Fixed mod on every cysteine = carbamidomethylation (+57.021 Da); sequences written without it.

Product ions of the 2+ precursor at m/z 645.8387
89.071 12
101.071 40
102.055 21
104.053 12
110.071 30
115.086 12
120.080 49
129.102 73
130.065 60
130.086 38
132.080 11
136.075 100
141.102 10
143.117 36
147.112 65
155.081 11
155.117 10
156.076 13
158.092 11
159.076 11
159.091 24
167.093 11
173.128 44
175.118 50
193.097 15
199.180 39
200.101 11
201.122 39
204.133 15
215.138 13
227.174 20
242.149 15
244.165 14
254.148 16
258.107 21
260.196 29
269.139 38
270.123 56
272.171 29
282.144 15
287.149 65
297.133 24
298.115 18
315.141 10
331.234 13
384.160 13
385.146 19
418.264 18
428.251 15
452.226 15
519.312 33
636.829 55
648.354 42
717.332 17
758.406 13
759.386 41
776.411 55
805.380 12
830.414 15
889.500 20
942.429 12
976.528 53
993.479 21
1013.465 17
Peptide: QWSIQETSALK [99%]
Modifications: none
Theoretical neutral mass: 1289.6616 Da
Precursor mass error: +1.0 ppm
Matched intensity: 53%
Backbone bonds with an ion: 9 of 10
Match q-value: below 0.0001
Protein: Uncharacterized protein (PTTT1_LOCUS2864, A0A8J9RZH0)
Position in protein: 90-100
Taxon: Phaeodactylum tricornutum
Measured neutral mass: 1289.663 Da
Order not shown by the fragments: Q1-W2
What each peak is:
mz,ion
101.071,a1
102.055,imm. E
129.102,y1-H2O
130.086,y1-NH3
147.112,y1
159.076,internal SA
159.091,imm. W
173.128,internal SI-CO
201.122,internal SI
242.149,internal IQ
258.107,internal QE
260.196,y2
287.149,a2
297.133,b2-H2O
298.115,b2-NH3
315.141,b2
331.234,y3
385.146,b3-NH3
418.264,y4
519.312,y5
636.829,p-H2O²⁺
648.354,y6
758.406,y7-H2O
759.386,y7-NH3
776.411,y7
889.500,y8
942.429,b8-H2O
976.528,y9
1013.465,b9-H2O

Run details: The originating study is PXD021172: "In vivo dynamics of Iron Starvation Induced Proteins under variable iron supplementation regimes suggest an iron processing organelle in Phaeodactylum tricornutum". Organism(s): Phaeodactylum tricornutum. Sample conditions: material: cells. Proteins were proteolysed with trypsin. The mass spectrometer was Q Exactive Plus.